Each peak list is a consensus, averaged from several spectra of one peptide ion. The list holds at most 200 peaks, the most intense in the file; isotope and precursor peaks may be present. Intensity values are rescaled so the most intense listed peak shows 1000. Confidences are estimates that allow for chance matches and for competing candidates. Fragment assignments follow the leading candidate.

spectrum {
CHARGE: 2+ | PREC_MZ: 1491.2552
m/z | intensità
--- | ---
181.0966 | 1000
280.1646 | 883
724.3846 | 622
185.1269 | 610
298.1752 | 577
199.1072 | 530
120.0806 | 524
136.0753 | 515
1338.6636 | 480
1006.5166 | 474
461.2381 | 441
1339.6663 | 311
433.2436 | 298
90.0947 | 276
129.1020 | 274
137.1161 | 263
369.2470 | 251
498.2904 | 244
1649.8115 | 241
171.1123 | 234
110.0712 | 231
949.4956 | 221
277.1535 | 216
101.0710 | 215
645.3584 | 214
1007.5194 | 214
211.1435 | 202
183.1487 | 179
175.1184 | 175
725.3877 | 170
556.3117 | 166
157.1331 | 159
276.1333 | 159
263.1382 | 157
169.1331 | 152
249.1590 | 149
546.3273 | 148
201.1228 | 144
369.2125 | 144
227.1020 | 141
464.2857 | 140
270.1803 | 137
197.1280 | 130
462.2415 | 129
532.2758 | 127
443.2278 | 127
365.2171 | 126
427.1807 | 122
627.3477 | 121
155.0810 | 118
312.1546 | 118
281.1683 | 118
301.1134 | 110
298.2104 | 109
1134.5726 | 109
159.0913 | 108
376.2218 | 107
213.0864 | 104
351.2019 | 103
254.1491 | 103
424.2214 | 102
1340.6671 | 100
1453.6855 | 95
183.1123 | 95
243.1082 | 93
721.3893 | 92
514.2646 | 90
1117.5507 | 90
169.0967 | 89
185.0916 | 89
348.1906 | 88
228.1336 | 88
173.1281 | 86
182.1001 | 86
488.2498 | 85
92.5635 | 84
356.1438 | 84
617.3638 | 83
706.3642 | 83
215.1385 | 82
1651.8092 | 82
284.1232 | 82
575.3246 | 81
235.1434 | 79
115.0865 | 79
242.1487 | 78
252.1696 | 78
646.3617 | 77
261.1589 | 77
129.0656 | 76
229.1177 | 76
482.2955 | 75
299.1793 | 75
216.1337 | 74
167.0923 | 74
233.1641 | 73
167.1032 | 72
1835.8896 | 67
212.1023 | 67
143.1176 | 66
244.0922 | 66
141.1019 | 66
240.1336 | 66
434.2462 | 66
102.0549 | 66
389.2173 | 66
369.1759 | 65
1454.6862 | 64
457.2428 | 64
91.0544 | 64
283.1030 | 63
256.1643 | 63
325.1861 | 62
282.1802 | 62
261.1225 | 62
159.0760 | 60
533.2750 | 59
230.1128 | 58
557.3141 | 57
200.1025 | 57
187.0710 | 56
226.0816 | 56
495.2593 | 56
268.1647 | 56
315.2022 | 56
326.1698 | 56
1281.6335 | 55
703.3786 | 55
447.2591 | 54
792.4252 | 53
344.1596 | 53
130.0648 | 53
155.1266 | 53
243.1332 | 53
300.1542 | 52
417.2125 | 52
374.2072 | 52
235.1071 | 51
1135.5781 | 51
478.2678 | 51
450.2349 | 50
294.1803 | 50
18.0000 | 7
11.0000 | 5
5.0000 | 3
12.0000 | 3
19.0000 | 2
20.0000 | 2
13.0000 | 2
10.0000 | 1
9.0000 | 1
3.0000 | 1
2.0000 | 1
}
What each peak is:
* 298.2104 = y2
* 369.2470 = y3
* 498.2904 = y4
* 724.3846 = y6
* 949.4956 = y8
* 1006.5166 = y9
* 1134.5726 = y10
* 1281.6335 = y11
* 1338.6636 = y12
* 1453.6855 = y13
* 1649.8115 = y15
* 185.1269 = b2
* 282.1802 = b3
* 482.2955 = b5
* 645.3584 = b6
* 1117.5507 = y10-NH3
* 365.2171 = b4-H2O
* 464.2857 = b5-H2O
* 157.1331 = a2
* 617.3638 = a6
* 280.1646 = int(PTV-H2O)
* 298.1752 = int(PTV)
* 312.1546 = int(PVD)
* 325.1861 = int(QPV)
* 356.1438 = int(PEE)
* 369.1759 = int(PVDG)
* 376.2218 = int(VYL)
* 389.2173 = int(LFQ)
* 424.2214 = int(YLF)
* 427.1807 = int(PEEA)
* 461.2381 = int(PTVY)
* 721.3893 = int(PTVYLF)
* 101.0710 = imm Q
* 102.0549 = imm E
* 120.0806 = imm F
* 136.0753 = imm Y
* 281.1683 = int(PTV-H2O)+i
* 299.1793 = int(PTV)+i
* 462.2415 = int(PTVY)+i
* 646.3617 = b6+i
* 725.3877 = y6+i
* 1007.5194 = y9+i
* 1135.5781 = y10+i
* 1339.6663 = y12+i
* 1340.6671 = y12+2i
* 1454.6862 = y13+i
Possible sequences:
* AIPTVYLFQNGQPVDGFQGPQPEEAIR[Label:13C(6)15N(4)] (near certain, 99%)
Mods: a heavy SILAC label on R27 | Matched intensity: 47% | From protein: Chaperedoxin (cnoX, P77395) | Residues: 77-103

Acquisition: Biological source: Escherichia coli. Fragmentation was carried out by HCD.